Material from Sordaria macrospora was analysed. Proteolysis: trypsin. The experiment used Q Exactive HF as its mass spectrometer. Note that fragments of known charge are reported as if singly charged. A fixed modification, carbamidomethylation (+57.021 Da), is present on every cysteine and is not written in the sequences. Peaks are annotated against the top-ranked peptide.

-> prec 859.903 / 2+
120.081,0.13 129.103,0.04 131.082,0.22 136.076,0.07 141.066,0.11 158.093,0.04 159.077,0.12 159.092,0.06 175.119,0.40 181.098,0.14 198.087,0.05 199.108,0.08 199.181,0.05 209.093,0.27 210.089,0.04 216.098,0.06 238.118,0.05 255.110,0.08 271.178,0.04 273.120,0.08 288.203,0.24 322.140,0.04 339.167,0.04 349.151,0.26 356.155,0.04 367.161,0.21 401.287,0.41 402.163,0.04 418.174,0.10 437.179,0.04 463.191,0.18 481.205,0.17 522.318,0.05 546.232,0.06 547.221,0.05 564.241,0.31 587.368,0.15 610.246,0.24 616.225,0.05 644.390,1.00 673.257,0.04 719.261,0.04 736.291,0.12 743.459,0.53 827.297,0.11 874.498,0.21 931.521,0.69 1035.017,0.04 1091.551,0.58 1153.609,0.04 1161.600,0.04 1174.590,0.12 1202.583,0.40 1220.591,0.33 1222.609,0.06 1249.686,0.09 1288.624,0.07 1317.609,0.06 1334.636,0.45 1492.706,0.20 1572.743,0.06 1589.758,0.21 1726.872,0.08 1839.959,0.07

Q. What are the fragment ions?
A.
ion	m/z
y1 +R	175.12
y2 +I	288.20
y3 +L	401.29
y4 +W	587.37
y5 +G	644.39
y6 +V	743.46
y7 +M	874.50
y8 +G	931.52
y9 +C	1091.55
y10 +T(+27.99)	1220.59
y11 +N	1334.64
y13 +GT	1492.71
y14 +P	1589.76
y1-NH3	158.09
y2-NH3	271.18
y10-H2O	1202.58
y11-NH3	1317.61
y14-NH3	1572.74
b2-H2O	209.09
b4-H2O	367.16
b5-H2O	481.21
b6-H2O	610.25
b8-H2O	827.30
a2	199.11
internal-GT-CO	131.08
internal-GT-H2O	141.07
internal-GT	159.08
internal-TN-H2O	198.09
internal-TN	216.10
internal-GTN-H2O	255.11
internal-GTN	273.12
internal-GTNT(+27.99)	402.16
imm. W	159.09

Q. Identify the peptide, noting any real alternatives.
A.
1. EPGTNT(+27.99)CGMVGWLIR (prob. 0.90)